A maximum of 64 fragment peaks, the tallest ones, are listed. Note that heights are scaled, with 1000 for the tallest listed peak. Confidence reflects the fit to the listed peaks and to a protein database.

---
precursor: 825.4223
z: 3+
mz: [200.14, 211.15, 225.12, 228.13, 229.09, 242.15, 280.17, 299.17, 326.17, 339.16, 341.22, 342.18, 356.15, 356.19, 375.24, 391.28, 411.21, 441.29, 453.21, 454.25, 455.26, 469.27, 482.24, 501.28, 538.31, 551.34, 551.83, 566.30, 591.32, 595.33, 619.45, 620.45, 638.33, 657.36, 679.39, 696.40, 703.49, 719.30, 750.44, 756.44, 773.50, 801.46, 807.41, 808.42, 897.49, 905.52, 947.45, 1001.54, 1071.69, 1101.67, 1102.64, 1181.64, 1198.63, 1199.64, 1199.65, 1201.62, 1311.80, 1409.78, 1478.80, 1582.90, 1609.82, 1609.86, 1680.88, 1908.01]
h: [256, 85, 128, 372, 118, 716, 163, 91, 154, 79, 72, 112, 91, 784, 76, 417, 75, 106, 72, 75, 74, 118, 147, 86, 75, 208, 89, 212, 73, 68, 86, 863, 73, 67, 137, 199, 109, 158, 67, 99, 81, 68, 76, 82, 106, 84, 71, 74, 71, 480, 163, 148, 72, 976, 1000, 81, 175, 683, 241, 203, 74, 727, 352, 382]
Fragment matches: 391.28 y3 +PLR(+6); 620.45 y5 +PK(+4); 801.46 y6 +T(ph); 1001.54 y8 +AE; 501.28 y8++; 1199.64 y10 +PT; 1409.78 y12 +PL; 242.15 b2 +LQ; 356.19 b3 +N; 469.27 b4 +I; 696.40 b6 +NL; 703.49 y6-H3PO4; 1101.67 y10-H3PO4; 1181.64 y10-H2O; 551.34 y10-H3PO4++; 591.32 y10-H2O++; 1311.80 y12-H3PO4; 1478.80 y13-H3PO4; 1609.86 y14-H3PO4; 1680.88 y15-H3PO4; 897.49 y16-H3PO4++; 1908.01 y17-H3PO4; 225.12 b2-NH3; 339.16 b3-NH3; 566.30 b5-NH3; 679.39 b6-NH3; 441.29 a4; 200.14 int(NI-CO); 211.15 int(PL); 228.13 int(NI); 299.17 int(NLA); 341.22 int(INL); 342.18 int(NIN); 455.26 int(NINL)
Peptide: LQNINLAMS(ph)PLPTAET(ph)PK(+4)PLR(+6), 99%
Chemical formula: C96[13C]6H172[2H]4N28O36P2S; Bonds covered: 10 of 20; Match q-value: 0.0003; Protein: Hypoxia-inducible factor 1-alpha (HIF1A, Q16665); Taxon: Homo sapiens

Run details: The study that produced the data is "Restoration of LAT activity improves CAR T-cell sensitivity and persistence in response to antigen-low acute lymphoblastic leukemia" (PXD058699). The analysed material came from Homo sapiens. Digestion protease: trypsin. The experiment used Q Exactive HF-X as its mass spectrometer. Processing: isotope clusters collapsed and converted to charge 1; other peaks left as measured.